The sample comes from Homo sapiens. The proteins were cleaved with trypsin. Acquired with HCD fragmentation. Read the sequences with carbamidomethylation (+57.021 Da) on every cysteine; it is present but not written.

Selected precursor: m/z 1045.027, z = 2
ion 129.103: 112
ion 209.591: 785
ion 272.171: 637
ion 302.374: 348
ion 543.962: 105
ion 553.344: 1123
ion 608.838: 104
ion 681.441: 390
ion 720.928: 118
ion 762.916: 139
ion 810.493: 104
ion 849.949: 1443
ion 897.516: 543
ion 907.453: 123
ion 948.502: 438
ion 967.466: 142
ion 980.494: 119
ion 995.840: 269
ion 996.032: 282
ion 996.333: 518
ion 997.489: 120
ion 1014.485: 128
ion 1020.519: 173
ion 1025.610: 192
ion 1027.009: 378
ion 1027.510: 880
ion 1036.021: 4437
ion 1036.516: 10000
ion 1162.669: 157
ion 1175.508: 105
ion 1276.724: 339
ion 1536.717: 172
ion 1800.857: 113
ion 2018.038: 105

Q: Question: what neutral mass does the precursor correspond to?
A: 2088.039 Da, where the mass equals 2 times (m/z − 1.00728).

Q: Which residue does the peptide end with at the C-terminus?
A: Arginine (R)

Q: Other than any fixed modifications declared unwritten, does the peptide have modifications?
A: No reportable modification.

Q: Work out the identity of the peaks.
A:
ion	m/z
y(2)	272.171
y(5)	553.344
y(6)	681.441
y(14)(2+)	762.916
y(7)	810.493
y(16)(2+)	849.949
y(8)	897.516
y(17)(2+)	907.453
y(9)	1025.610
prec-H2O(2+)	1036.021
prec-NH3(2+)	1036.516
y(10)	1162.669
b(11)-NH3	1175.508
y(12)	1276.724
b(14)	1536.717
b(17)-NH3	1800.857

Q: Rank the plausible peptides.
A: QFDSSTFGGHKSEKPALPR
Probability correct: 99%